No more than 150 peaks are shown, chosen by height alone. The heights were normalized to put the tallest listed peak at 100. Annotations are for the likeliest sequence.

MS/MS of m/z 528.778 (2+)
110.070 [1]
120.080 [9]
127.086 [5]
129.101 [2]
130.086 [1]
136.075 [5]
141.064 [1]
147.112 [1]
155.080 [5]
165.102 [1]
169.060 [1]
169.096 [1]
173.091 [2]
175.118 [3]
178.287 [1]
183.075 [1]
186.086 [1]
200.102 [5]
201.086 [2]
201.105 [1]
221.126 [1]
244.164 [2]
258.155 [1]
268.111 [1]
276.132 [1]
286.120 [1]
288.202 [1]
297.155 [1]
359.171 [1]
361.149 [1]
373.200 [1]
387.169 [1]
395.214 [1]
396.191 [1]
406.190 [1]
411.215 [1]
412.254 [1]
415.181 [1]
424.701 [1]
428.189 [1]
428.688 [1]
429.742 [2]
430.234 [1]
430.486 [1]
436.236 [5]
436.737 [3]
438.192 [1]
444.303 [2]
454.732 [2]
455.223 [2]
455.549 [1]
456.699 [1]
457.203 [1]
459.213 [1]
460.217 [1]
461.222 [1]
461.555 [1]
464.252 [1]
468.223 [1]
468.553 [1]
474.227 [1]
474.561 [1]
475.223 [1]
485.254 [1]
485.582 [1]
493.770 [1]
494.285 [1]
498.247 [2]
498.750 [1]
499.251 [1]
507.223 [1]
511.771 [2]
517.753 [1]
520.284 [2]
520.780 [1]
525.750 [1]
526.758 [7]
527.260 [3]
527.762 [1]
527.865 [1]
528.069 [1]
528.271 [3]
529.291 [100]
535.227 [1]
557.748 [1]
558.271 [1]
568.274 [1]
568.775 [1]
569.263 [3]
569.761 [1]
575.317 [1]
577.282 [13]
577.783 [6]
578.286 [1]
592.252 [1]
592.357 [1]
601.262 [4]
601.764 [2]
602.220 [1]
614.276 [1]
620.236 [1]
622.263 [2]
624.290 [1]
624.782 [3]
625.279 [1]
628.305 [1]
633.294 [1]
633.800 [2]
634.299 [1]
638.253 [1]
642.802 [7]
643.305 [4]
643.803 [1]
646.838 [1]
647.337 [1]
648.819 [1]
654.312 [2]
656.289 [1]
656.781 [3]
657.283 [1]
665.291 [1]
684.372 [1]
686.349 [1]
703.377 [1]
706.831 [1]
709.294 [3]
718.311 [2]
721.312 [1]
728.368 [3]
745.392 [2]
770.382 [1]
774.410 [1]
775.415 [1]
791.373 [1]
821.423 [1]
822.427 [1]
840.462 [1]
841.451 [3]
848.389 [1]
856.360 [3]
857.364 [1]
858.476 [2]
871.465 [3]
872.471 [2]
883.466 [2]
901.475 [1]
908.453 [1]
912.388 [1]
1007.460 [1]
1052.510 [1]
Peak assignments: 147.112 y1, 244.164 y2, 412.254 y4, 575.317 y5, 703.377 y6, 774.410 y7, 871.465 y8, 436.236 y8 2+, 186.086 b2, 129.101 y1-H2O, 130.086 y1-NH3, 686.349 y6-NH3, 169.060 b2-NH3, 136.075 Imm-Y, 436.737 y8 2+ 13C, 775.415 y7 13C, 872.471 y8 13C
Likeliest peptide: ANPAQYPAPK (highly likely, 90%)
Cleavages seen: 7 of 9

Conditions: The digest was prepared with trypsin. Fragment spectra were generated by HCD and measured on LTQ Orbitrap.